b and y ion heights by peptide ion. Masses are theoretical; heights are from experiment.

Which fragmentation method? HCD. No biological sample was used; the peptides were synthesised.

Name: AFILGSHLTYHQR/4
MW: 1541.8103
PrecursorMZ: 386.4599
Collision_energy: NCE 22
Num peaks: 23
175.119 1 y1
219.113 15 b2
220.622 1 y3++
302.154 1 y4++
303.178 3 y2
318.835 2 y7+++
332.197 3 b3
347.846 2 y8+++
352.677 1 y5++
366.853 14 y9+++
404.548 38 y10+++
409.219 3 y6++
440.236 4 y3
442.242 26 y11+++
477.749 9 y7++
491.265 3 y12+++
521.265 6 y8++
549.776 100 y9++
603.300 3 y4
606.318 85 y10++
662.860 2 y11++
704.347 12 y5
817.432 5 y6

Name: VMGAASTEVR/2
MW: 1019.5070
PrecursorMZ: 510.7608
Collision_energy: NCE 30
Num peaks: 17
175.119 3 y1
231.116 16 b2
274.187 6 y2
288.138 13 b3
331.677 1 y6++
359.175 3 b4
367.196 1 y7++
395.706 1 y8++
403.230 2 y3
430.212 1 b5
461.227 4 y9++
504.278 5 y4
591.310 17 y5
662.347 23 y6
733.384 8 y7
790.405 100 y8
921.446 11 y9

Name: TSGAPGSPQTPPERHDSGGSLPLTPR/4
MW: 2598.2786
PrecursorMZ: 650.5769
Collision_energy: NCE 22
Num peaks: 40
189.087 11 b2
246.108 9 b3
272.172 1 y2
292.182 7 y5++
317.146 23 b4
348.724 1 y6++
373.219 1 y3
414.198 1 b5
486.303 1 y4
539.253 1 b16+++
558.252 1 b7
568.264 1 b17+++
572.632 5 y16+++
583.356 10 y5
606.315 1 y17+++
618.820 1 y12++
655.305 1 b8
672.984 2 b21+++
681.352 4 y19+++
696.440 1 y6
696.871 1 y13++
710.363 1 y20+++
729.370 2 y21+++
750.863 1 b15++
761.721 100 y22+++
783.363 1 b9
785.400 3 y23+++
804.407 27 y24+++
809.918 1 y15++
833.418 4 y25+++
851.893 1 b17++
858.445 7 y16++
884.411 1 b10
897.515 1 y9
908.969 2 y17++
952.430 1 b20++
972.998 1 y18++
984.547 1 y10
1008.972 2 b21++
1021.524 1 y19++

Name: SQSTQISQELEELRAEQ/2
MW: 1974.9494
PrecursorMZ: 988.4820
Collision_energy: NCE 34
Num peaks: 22
147.076 2 y1
216.098 50 b2
303.130 14 b3
404.178 4 b4
503.257 17 y4
532.236 8 b5
616.341 20 y5
645.320 6 b6
732.352 1 b7
745.384 17 y6
860.411 1 b8
874.427 17 y7
987.511 24 y8
989.453 1 b9
1116.553 21 y9
1244.612 20 y10
1331.644 100 y11
1444.728 35 y12
1572.786 12 y13
1629.808 1 b14
1673.834 6 y14
1760.866 10 y15

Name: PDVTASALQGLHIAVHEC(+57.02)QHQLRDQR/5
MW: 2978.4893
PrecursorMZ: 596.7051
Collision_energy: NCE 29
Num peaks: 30
175.119 2 y1
213.087 11 b2
303.178 9 y2
312.155 4 b3
413.203 1 b4
414.204 1 y9+++
457.218 1 y10+++
484.240 2 b5
502.904 1 y11+++
540.786 1 y8++
559.606 1 y13+++
571.272 1 b6
574.306 1 y4
595.812 1 b12++
597.301 100 y14+++
620.802 2 y9++
642.309 4 b7
642.987 4 y15+++
680.682 1 y16+++
685.323 4 y10++
699.689 8 y17+++
742.375 6 y18+++
780.070 3 y19+++
803.387 2 y12++
803.749 3 y20+++
832.759 7 y21+++
838.905 4 y13++
856.438 6 y22+++
890.121 3 y23+++
895.447 1 y14++

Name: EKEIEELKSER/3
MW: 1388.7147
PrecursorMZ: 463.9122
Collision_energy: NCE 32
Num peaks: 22
175.119 22 y1
196.100 1 y3++
258.145 4 b2
260.148 14 y4++
304.162 7 y2
316.690 38 y5++
381.211 11 y6++
387.187 5 b3
391.194 100 y3
445.733 34 y7++
500.271 2 b4
502.275 46 y8++
519.289 71 y4
566.796 63 y9++
608.309 1 b10++
629.314 3 b5
630.843 7 y10++
632.373 29 y5
758.357 3 b6
761.415 23 y6
890.458 30 y7
1003.542 3 y8

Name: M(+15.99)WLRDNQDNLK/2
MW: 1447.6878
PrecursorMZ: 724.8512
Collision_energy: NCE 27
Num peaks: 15
147.113 96 y1
260.197 40 y2
334.122 39 b2
374.240 83 y3
447.206 22 b3
538.235 41 b8++
595.256 100 b9++
617.325 23 y5
651.798 52 b10++
718.334 21 b5
731.368 46 y6
832.377 20 b6
1075.463 78 b8
1189.505 52 b9
1302.590 52 b10

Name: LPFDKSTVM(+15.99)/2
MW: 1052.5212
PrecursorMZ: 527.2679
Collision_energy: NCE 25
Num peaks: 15
166.053 36 y1
211.144 9 b2
265.122 4 y2
358.213 2 b3
422.199 3 y7++
453.201 1 y4
470.726 100 y8++
473.239 1 b4
581.296 2 y5
601.334 1 b5
696.323 8 y6
789.414 1 b7
843.392 27 y7
888.483 12 b8
940.444 11 y8

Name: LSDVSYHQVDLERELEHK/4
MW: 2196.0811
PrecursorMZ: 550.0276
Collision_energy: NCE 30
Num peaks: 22
147.113 11 y1
201.123 20 b2
284.172 13 y2
314.166 1 y7+++
316.150 5 b3
511.599 5 y12+++
527.288 16 y8++
565.953 7 y13+++
584.801 2 y9++
594.964 19 y14+++
595.632 13 b15+++
627.987 23 y15+++
634.336 8 y10++
666.329 40 y16+++
695.340 100 y17+++
698.365 15 y11++
766.894 25 y12++
848.426 10 y13++
891.942 26 y14++
892.944 16 b15++
941.476 2 y15++
1053.569 1 y8